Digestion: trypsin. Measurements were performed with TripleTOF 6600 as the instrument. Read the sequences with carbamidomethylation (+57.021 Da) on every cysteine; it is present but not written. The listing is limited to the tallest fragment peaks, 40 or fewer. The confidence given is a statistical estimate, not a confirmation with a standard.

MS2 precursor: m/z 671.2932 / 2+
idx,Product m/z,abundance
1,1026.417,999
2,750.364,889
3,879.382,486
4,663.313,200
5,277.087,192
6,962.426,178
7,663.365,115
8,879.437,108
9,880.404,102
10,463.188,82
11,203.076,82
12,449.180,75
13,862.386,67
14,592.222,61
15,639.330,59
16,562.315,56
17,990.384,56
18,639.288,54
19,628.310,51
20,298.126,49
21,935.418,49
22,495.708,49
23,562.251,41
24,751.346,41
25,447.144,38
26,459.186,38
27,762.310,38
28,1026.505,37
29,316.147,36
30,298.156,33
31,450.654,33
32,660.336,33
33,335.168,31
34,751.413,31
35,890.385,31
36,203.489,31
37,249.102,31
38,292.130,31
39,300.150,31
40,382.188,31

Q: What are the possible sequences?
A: DSIM[Oxidation]ESTINCR (0.99)

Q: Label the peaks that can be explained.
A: 449.180 [y3] | 562.251 [y4] | 663.313 [y5] | 750.364 [y6] | 879.382 [y7] | 1026.417 [y8] | 316.147 [b3] | 463.188 [b4] | 592.222 [b5] | 862.386 [y7-NH3] | 962.426 [y8-CH4SO] | 298.126 [b3-H2O] | 762.310 [b7-H2O] | 990.384 [b9-NH3] | 639.288 [prec-CH4SO++]

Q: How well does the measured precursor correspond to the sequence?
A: m/z (calc) = 671.2923; error = +1.3 ppm.

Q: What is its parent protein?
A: Aminomethyltransferase (COLO4_31797, A0A1R3H3A5), residues 65 to 75.

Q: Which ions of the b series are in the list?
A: b3, b4 and b5.